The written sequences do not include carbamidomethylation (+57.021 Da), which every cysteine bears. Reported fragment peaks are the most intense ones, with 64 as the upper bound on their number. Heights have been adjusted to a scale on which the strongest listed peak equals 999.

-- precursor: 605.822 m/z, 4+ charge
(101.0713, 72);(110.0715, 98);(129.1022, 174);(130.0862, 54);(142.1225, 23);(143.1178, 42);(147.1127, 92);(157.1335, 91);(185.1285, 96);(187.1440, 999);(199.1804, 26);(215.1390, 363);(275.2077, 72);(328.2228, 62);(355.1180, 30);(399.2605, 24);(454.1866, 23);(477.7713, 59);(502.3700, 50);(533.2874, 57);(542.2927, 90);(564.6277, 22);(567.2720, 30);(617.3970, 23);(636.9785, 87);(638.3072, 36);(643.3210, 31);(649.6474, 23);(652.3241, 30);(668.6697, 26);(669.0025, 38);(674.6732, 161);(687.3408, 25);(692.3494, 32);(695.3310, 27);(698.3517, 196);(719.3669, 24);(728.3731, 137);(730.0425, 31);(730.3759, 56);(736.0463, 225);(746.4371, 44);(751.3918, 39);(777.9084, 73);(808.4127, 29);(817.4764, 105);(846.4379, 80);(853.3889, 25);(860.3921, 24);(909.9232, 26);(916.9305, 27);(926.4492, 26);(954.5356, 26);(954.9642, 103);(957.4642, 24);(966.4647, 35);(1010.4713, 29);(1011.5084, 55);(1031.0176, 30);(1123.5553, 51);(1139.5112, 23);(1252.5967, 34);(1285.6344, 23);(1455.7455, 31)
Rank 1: TLLALGCHVGISDEHAEDKVKK
Confidence: 0.99
Molecular formula: C104H174N30O34S
Calculated monoisotopic mass: 2419.2529 Da
Residues whose order the peaks leave open: T1-L2, G10-I11, S12-D13, K19-V20
Labelled peaks:
(101.0713, 72) unknown;(110.0715, 98) imm H;(129.1022, 174) y1-H2O;(130.0862, 54) y1-NH3;(142.1225, 23) unknown;(143.1178, 42) unknown;(147.1127, 92) y1;(157.1335, 91) int(LA-CO);(185.1285, 96) int(LA);(187.1440, 999) a2;(199.1804, 26) unknown;(215.1390, 363) b2;(275.2077, 72) y2;(328.2228, 62) b3;(355.1180, 30) int(GCH);(399.2605, 24) b4;(454.1866, 23) int(GCHV);(477.7713, 59) y8^2;(502.3700, 50) y4;(533.2874, 57) y9-H2O^2;(542.2927, 90) y9^2;(564.6277, 22) y15^3;(567.2720, 30) unknown;(617.3970, 23) y5;(636.9785, 87) y17^3;(638.3072, 36) unknown;(643.3210, 31) y11^2;(649.6474, 23) unknown;(652.3241, 30) unknown;(668.6697, 26) unknown;(669.0025, 38) unknown;(674.6732, 161) y18^3;(687.3408, 25) unknown;(692.3494, 32) unknown;(695.3310, 27) unknown;(698.3517, 196) y19^3;(719.3669, 24) y13-H2O^2;(728.3731, 137) y13^2;(730.0425, 31) unknown;(730.3759, 56) unknown;(736.0463, 225) y20^3;(746.4371, 44) y6;(751.3918, 39) unknown;(777.9084, 73) y14^2;(808.4127, 29) unknown;(817.4764, 105) y7;(846.4379, 80) y15^2;(853.3889, 25) unknown;(860.3921, 24) unknown;(909.9232, 26) unknown;(916.9305, 27) unknown;(926.4492, 26) y16^2;(954.5356, 26) y8;(954.9642, 103) y17^2;(957.4642, 24) unknown;(966.4647, 35) unknown;(1010.4713, 29) unknown;(1011.5084, 55) y18^2;(1031.0176, 30) unknown;(1123.5553, 51) unknown;(1139.5112, 23) unknown;(1252.5967, 34) unknown;(1285.6344, 23) y11;(1455.7455, 31) y13

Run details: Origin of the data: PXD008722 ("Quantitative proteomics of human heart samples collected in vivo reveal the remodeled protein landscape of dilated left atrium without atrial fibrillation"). Biological source: Homo sapiens. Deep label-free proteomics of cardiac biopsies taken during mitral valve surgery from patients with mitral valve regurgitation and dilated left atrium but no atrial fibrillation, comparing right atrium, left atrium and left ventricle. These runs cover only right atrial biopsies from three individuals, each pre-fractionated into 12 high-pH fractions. Experimental condition: material: right atrium biopsy; clinical group: mitral valve regurgitation; fraction: 10. Enzymatic digestion was performed using trypsin. Acquisition: HCD on Q Exactive.